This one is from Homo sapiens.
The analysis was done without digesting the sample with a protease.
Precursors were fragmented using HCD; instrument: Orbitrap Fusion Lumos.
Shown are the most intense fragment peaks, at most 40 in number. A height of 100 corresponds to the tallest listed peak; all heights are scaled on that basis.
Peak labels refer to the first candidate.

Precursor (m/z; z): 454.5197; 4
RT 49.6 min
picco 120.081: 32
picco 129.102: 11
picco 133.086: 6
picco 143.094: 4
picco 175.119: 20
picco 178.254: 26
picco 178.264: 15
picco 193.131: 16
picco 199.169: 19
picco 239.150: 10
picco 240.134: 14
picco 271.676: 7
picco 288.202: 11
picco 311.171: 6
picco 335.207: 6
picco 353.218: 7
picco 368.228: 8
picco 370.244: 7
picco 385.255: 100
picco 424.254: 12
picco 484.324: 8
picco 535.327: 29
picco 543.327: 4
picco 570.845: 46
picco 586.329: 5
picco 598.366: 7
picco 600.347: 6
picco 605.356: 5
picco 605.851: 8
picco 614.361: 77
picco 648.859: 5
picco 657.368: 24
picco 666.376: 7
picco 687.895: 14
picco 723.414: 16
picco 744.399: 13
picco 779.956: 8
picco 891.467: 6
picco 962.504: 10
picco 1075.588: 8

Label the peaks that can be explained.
[(175.119, "y1 +R"), (288.202, "y2 +L"), (385.255, "y3 +P"), (193.131, "y3^2"), (484.324, "y4 +V"), (598.366, "y5 +N"), (535.327, "y9^2"), (570.845, "y10^2 +A"), (614.361, "y11^2 +S"), (687.895, "y12^2 +F"), (723.414, "y13^2 +A"), (779.956, "y14^2 +I"), (370.244, "b3 +QKI"), (666.376, "b12^2"), (368.228, "y3-NH3"), (605.356, "y11-H2O^2"), (605.851, "y11-NH3^2"), (239.150, "b2-H2O"), (240.134, "b2-NH3"), (120.081, "b2-H2O^2"), (353.218, "b3-NH3"), (424.254, "b4-NH3"), (657.368, "b6-H2O"), (600.347, "b11-H2O^2"), (311.171, "int. NVP")]

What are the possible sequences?
QKIAFSATRTINVPLR (confidence 0.99)